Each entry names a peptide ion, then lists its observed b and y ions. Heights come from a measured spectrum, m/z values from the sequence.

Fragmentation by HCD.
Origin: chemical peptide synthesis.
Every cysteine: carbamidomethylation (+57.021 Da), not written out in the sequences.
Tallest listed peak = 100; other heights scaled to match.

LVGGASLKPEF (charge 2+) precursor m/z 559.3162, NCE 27
x: 166.086; intensity: 7; assignment: y1
x: 213.160; intensity: 36; assignment: b2
x: 270.181; intensity: 4; assignment: b3
x: 327.203; intensity: 1; assignment: b4
x: 392.182; intensity: 12; assignment: y3
x: 396.219; intensity: 1; assignment: y7^2
x: 398.240; intensity: 2; assignment: b5
x: 453.240; intensity: 1; assignment: y9^2
x: 476.777; intensity: 1; assignment: b10^2
x: 485.272; intensity: 2; assignment: b6
x: 502.774; intensity: 4; assignment: y10^2
x: 520.277; intensity: 9; assignment: y4
x: 598.356; intensity: 2; assignment: b7
x: 633.361; intensity: 4; assignment: y5
x: 720.393; intensity: 12; assignment: y6
x: 726.451; intensity: 1; assignment: b8
x: 791.430; intensity: 5; assignment: y7
x: 823.504; intensity: 1; assignment: b9
x: 848.451; intensity: 7; assignment: y8
x: 905.473; intensity: 100; assignment: y9
x: 952.546; intensity: 3; assignment: b10
x: 1004.541; intensity: 7; assignment: y10

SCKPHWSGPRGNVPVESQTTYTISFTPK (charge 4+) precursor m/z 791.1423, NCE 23
x: 147.113; intensity: 12; assignment: y1
x: 244.166; intensity: 31; assignment: y2
x: 248.070; intensity: 10; assignment: b2
x: 345.213; intensity: 17; assignment: y3
x: 478.758; intensity: 9; assignment: y8^2
x: 488.570; intensity: 12; assignment: b13^3
x: 520.921; intensity: 9; assignment: b14^3
x: 553.944; intensity: 19; assignment: b15^3
x: 579.314; intensity: 31; assignment: y5
x: 579.806; intensity: 8; assignment: y10^2
x: 596.958; intensity: 55; assignment: b16^3
x: 597.285; intensity: 46; assignment: b10^2
x: 625.969; intensity: 7; assignment: b17^3
x: 668.655; intensity: 10; assignment: b18^3
x: 687.351; intensity: 13; assignment: y12^2
x: 692.398; intensity: 34; assignment: y6
x: 702.338; intensity: 24; assignment: b19^3
x: 732.352; intensity: 98; assignment: b13^2
x: 736.020; intensity: 11; assignment: b20^3
x: 780.878; intensity: 11; assignment: b14^2
x: 793.445; intensity: 55; assignment: y7
x: 824.057; intensity: 11; assignment: b22^3
x: 830.412; intensity: 79; assignment: b15^2
x: 894.934; intensity: 100; assignment: b16^2
x: 938.450; intensity: 23; assignment: b17^2
x: 940.409; intensity: 9; assignment: b8
x: 956.509; intensity: 57; assignment: y8
x: 984.999; intensity: 6; assignment: y18^2
x: 1002.479; intensity: 42; assignment: b18^2
x: 1053.003; intensity: 14; assignment: b19^2
x: 1057.556; intensity: 52; assignment: y9
x: 1103.526; intensity: 10; assignment: b20^2
x: 1158.604; intensity: 57; assignment: y10
x: 1286.663; intensity: 10; assignment: y11

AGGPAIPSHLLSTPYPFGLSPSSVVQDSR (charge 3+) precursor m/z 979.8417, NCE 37
x: 129.066; intensity: 1; assignment: b2
x: 175.119; intensity: 8; assignment: y1
x: 186.087; intensity: 1; assignment: b3
x: 262.151; intensity: 73; assignment: y2
x: 283.140; intensity: 13; assignment: b4
x: 354.177; intensity: 36; assignment: b5
x: 377.178; intensity: 8; assignment: y3
x: 451.248; intensity: 2; assignment: b10^2
x: 467.261; intensity: 19; assignment: b6
x: 487.749; intensity: 7; assignment: y9^2
x: 505.237; intensity: 11; assignment: y4
x: 564.314; intensity: 2; assignment: b7
x: 601.830; intensity: 1; assignment: b13^2
x: 604.305; intensity: 18; assignment: y5
x: 650.356; intensity: 1; assignment: b14^2
x: 651.346; intensity: 1; assignment: b8
x: 703.373; intensity: 8; assignment: y6
x: 738.378; intensity: 6; assignment: y14^2
x: 788.405; intensity: 9; assignment: b9
x: 790.405; intensity: 14; assignment: y7
x: 877.437; intensity: 16; assignment: y8
x: 901.489; intensity: 11; assignment: b10
x: 974.490; intensity: 100; assignment: y9
x: 1014.573; intensity: 12; assignment: b11
x: 1061.522; intensity: 61; assignment: y10
x: 1101.605; intensity: 5; assignment: b12
x: 1174.606; intensity: 13; assignment: y11
x: 1202.653; intensity: 8; assignment: b13
x: 1231.628; intensity: 30; assignment: y12
x: 1236.132; intensity: 1; assignment: y23^2
x: 1378.696; intensity: 11; assignment: y13
x: 1462.769; intensity: 9; assignment: b15
x: 1475.749; intensity: 27; assignment: y14
x: 1638.812; intensity: 2; assignment: y15
x: 1735.865; intensity: 4; assignment: y16

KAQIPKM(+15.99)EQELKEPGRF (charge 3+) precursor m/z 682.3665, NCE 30
x: 166.086; intensity: 4; assignment: y1
x: 200.139; intensity: 9; assignment: b2
x: 328.198; intensity: 14; assignment: b3
x: 367.203; intensity: 7; assignment: y6^2
x: 423.745; intensity: 6; assignment: y7^2
x: 441.282; intensity: 45; assignment: b4
x: 471.758; intensity: 3; assignment: b8^2
x: 476.262; intensity: 68; assignment: y4
x: 488.267; intensity: 2; assignment: y8^2
x: 535.787; intensity: 2; assignment: b9^2
x: 552.296; intensity: 5; assignment: y9^2
x: 600.308; intensity: 7; assignment: b10^2
x: 605.304; intensity: 36; assignment: y5
x: 616.817; intensity: 3; assignment: y10^2
x: 656.850; intensity: 7; assignment: b11^2
x: 666.430; intensity: 4; assignment: b6
x: 690.335; intensity: 6; assignment: y11^2
x: 720.898; intensity: 8; assignment: b12^2
x: 733.399; intensity: 33; assignment: y6
x: 754.382; intensity: 6; assignment: y12^2
x: 785.419; intensity: 6; assignment: b13^2
x: 802.909; intensity: 100; assignment: y13^2
x: 846.483; intensity: 19; assignment: y7
x: 859.451; intensity: 14; assignment: y14^2
x: 923.480; intensity: 9; assignment: y15^2
x: 942.508; intensity: 3; assignment: b8
x: 958.999; intensity: 12; assignment: y16^2
x: 975.526; intensity: 11; assignment: y8
x: 1103.584; intensity: 4; assignment: y9
x: 1232.627; intensity: 2; assignment: y10
x: 1379.662; intensity: 1; assignment: y11

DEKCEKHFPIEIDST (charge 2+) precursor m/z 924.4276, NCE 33
x: 120.066; intensity: 7; assignment: y1
x: 207.098; intensity: 22; assignment: y2
x: 245.077; intensity: 9; assignment: b2
x: 322.124; intensity: 6; assignment: y3
x: 373.172; intensity: 9; assignment: b3
x: 435.209; intensity: 6; assignment: y4
x: 533.202; intensity: 22; assignment: b4
x: 537.737; intensity: 32; assignment: b8^2
x: 564.251; intensity: 6; assignment: y5
x: 586.264; intensity: 24; assignment: b9^2
x: 642.806; intensity: 36; assignment: b10^2
x: 662.245; intensity: 21; assignment: b5
x: 677.335; intensity: 3; assignment: y6
x: 707.327; intensity: 100; assignment: b11^2
x: 763.869; intensity: 43; assignment: b12^2
x: 774.388; intensity: 37; assignment: y7
x: 790.340; intensity: 15; assignment: b6
x: 802.393; intensity: 10; assignment: y13^2
x: 821.383; intensity: 51; assignment: b13^2
x: 864.898; intensity: 11; assignment: b14^2
x: 866.914; intensity: 5; assignment: y14^2
x: 921.456; intensity: 11; assignment: y8
x: 927.399; intensity: 14; assignment: b7
x: 1058.515; intensity: 7; assignment: y9
x: 1074.467; intensity: 79; assignment: b8
x: 1171.520; intensity: 3; assignment: b9
x: 1186.610; intensity: 5; assignment: y10
x: 1284.604; intensity: 11; assignment: b10
x: 1315.653; intensity: 2; assignment: y11
x: 1413.647; intensity: 6; assignment: b11

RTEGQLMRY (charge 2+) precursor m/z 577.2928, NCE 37
x: 182.081; intensity: 27; assignment: y1
x: 258.156; intensity: 9; assignment: b2
x: 387.199; intensity: 36; assignment: b3
x: 444.220; intensity: 13; assignment: b4
x: 469.223; intensity: 11; assignment: y3
x: 486.756; intensity: 52; assignment: b8^2
x: 572.279; intensity: 100; assignment: b5
x: 582.307; intensity: 13; assignment: y4
x: 685.363; intensity: 93; assignment: b6
x: 710.365; intensity: 9; assignment: y5
x: 767.387; intensity: 64; assignment: y6
x: 816.403; intensity: 59; assignment: b7
x: 896.429; intensity: 38; assignment: y7
x: 997.477; intensity: 58; assignment: y8

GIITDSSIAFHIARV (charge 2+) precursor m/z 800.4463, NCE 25
x: 171.113; intensity: 19; assignment: b2
x: 274.187; intensity: 12; assignment: y2
x: 284.197; intensity: 30; assignment: b3
x: 345.224; intensity: 32; assignment: y3
x: 385.245; intensity: 23; assignment: b4
x: 458.309; intensity: 26; assignment: y4
x: 500.271; intensity: 10; assignment: b5
x: 550.814; intensity: 22; assignment: y10^2
x: 587.304; intensity: 9; assignment: b6
x: 595.367; intensity: 51; assignment: y5
x: 608.328; intensity: 7; assignment: y11^2
x: 658.852; intensity: 82; assignment: y12^2
x: 674.336; intensity: 11; assignment: b7
x: 715.394; intensity: 100; assignment: y13^2
x: 741.907; intensity: 38; assignment: b14^2
x: 742.436; intensity: 62; assignment: y6
x: 771.936; intensity: 6; assignment: y14^2
x: 787.420; intensity: 5; assignment: b8
x: 813.473; intensity: 86; assignment: y7
x: 858.457; intensity: 7; assignment: b9
x: 926.557; intensity: 30; assignment: y8
x: 1005.525; intensity: 5; assignment: b10
x: 1013.589; intensity: 29; assignment: y9
x: 1100.621; intensity: 42; assignment: y10
x: 1142.584; intensity: 14; assignment: b11
x: 1215.648; intensity: 43; assignment: y11
x: 1255.668; intensity: 16; assignment: b12
x: 1316.696; intensity: 64; assignment: y12
x: 1326.705; intensity: 4; assignment: b13
x: 1429.780; intensity: 6; assignment: y13